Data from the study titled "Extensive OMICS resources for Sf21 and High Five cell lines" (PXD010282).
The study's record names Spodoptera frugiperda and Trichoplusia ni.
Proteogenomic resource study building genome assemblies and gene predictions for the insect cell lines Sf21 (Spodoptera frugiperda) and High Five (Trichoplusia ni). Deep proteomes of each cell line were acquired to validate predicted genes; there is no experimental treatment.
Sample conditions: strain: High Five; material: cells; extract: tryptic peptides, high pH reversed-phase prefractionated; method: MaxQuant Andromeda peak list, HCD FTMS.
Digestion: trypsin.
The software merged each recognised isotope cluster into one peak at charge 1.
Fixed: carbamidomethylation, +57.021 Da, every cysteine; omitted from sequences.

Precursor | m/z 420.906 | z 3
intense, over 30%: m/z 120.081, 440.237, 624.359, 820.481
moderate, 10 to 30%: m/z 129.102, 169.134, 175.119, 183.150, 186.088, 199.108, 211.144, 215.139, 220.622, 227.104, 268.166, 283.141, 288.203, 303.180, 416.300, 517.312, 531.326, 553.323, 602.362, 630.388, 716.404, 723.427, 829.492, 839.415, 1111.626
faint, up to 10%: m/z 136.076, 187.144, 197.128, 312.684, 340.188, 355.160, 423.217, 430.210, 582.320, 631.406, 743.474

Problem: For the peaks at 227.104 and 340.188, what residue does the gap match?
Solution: The gap comes to 113.084. The residue that fits is leucine or isoleucine (L/I), residue mass 113.084.

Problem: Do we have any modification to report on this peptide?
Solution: No, none to report.

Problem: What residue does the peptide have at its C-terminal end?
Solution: The residue is arginine (R).

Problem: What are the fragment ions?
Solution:
y1 175.12
y3 303.18
y4 440.24
y4 2+ 220.62
y5 553.32
y6 624.36
y6 2+ 312.68
y7 723.43
y8 820.48
b2 227.10
b3 340.19
a2 199.11
int. PV-CO 169.13
int. LT-CO 187.14
int. PV 197.13
int. LT 215.14
int. PVA 268.17

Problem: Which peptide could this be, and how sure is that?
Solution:
#1 PELTPVAIHAGR (prob. 99%)